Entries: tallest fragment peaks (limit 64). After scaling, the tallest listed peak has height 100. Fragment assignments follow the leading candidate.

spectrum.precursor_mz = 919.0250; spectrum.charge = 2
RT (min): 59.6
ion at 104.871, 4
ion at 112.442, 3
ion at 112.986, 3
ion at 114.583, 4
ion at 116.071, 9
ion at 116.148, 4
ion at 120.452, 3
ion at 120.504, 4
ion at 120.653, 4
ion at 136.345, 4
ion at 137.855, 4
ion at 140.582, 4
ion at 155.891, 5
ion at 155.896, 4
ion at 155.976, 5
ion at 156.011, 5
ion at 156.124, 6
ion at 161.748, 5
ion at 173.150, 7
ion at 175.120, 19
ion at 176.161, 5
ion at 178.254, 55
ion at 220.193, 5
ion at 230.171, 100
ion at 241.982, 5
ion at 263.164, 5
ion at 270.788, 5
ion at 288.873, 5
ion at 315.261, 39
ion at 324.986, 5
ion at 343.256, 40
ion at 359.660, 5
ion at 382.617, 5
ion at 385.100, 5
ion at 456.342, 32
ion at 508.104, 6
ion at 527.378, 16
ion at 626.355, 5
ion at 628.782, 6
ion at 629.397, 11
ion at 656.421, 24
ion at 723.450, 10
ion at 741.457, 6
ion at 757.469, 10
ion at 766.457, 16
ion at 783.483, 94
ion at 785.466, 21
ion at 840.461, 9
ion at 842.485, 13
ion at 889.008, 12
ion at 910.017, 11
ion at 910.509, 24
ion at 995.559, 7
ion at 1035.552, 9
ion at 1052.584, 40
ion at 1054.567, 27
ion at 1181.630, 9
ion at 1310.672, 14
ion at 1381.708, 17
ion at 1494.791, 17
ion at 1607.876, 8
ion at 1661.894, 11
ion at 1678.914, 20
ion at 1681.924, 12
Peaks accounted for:
  175.12 y1+
  783.48 y4+
  995.56 y6+
  1052.58 y7+
  1181.63 y8+
  1310.67 y9+
  1381.71 y10+
  1494.79 y11+
  343.26 b1+
  456.34 b2+
  527.38 b3+
  656.42 b4+
  785.47 b5+
  842.49 b6+
  1054.57 b8+
  629.40 y3-NH3+
  766.46 y4-NH3+
  1035.55 y7-NH3+
  315.26 a1+
  757.47 a5+
  910.02 p-H2O++
  910.51 p-NH3++
  230.17 cleaved tag
Likeliest peptide: [TMT6plex]-ILAEEGPDHNK[TMT6plex]R
How sure: 99%
Mass error: +5.2 ppm | Matched intensity: 67% | Source protein: Ribonuclease 3 (rnc, B8FRR9) | Protein's organism: Desulfitobacterium hafniense | Observed mass: 1836.035 Da | Order taken from the database: P7-D8, H9-K11

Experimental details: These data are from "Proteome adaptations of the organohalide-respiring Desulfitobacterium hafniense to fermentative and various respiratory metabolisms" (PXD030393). The sample originates from Desulfitobacterium hafniense DCB-2. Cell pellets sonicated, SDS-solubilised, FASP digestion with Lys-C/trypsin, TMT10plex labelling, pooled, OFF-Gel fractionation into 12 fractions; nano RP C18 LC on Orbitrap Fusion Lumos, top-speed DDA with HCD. Conditions of this sample: strain: DCB-2; material: cells; extract: OFF-Gel peptide fraction; fraction: 05. Cleavage enzyme: trypsin. Fragmentation by HCD; spectra measured on Orbitrap Fusion Lumos.